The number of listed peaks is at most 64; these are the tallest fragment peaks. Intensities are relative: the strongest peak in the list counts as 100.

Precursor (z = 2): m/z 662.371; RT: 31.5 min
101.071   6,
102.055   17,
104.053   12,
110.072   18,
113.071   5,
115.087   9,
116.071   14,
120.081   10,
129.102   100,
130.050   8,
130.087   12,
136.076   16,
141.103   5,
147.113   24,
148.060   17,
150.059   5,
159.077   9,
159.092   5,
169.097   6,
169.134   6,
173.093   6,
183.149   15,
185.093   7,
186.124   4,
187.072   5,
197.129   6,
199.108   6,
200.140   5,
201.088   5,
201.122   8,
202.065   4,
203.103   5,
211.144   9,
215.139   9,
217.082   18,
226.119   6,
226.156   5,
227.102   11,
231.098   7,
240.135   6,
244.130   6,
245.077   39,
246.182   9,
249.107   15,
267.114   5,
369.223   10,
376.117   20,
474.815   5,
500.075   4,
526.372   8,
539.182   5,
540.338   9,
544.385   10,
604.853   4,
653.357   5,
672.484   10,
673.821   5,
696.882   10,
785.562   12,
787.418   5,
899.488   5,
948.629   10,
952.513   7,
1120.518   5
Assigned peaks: 147.113 y(1); 246.182 y(2); 544.385 y(5); 672.484 y(6); 785.562 y(7); 948.629 y(8); 474.815 y(8)++; 540.338 y(9)++; 604.853 y(10)++; 245.077 b(2); 376.117 b(3); 539.182 b(4); 129.102 y(1)-H2O; 130.087 y(1)-NH3; 217.082 a(2); 653.357 precursor-H2O++; 102.055 imm. E; 104.053 imm. M; 136.076 imm. Y
Sequence: DEMYLKGKLVK (very strong)
Calculated mass: 1322.7268 Da
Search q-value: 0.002

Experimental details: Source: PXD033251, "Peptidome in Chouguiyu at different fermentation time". The origin of the sample is Siniperca chuatsi. Sample conditions: material: fermented fish (Chouguiyu); treatment: spontaneous fermentation; time: 8 days fermentation; extract: peptide extract (0.01 M HCl, ethanol deproteinised). Note that the peptides were measured with no protease digestion. Acquisition: HCD on Q Exactive HF.